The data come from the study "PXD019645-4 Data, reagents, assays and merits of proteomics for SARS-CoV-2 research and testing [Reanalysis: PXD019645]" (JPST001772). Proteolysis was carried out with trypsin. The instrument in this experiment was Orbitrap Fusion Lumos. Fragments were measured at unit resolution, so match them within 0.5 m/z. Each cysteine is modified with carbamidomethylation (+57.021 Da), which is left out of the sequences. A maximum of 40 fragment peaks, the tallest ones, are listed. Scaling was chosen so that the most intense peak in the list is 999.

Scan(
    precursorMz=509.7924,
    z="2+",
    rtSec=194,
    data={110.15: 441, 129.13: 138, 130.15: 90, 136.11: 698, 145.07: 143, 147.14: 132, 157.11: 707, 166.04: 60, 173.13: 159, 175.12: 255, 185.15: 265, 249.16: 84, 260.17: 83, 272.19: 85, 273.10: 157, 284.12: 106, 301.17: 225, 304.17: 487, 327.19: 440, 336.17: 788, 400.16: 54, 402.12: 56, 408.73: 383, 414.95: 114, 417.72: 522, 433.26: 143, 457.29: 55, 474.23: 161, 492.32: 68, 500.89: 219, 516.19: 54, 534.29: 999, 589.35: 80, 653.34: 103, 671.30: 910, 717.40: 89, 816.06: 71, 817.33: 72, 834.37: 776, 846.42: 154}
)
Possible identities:
* TAEKETVLK (fairly confident)
Intensity explained: 14%
Bonds covered: 5 of 8
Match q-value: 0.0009
Observed mass: 1017.570 Da
Order not shown by the fragments: T1-A2, E5-V7
Assignments:
- y(1), 147.14
- y(2), 260.17
- y(5), 589.35
- y(6), 717.40
- y(7), 846.42
- b(2), 173.13
- y(1)-H2O, 129.13
- y(7)-H2O^2, 414.95
- b(3)-H2O, 284.12
- a(2), 145.07
- a(4), 402.12
- precursor-H2O^2, 500.89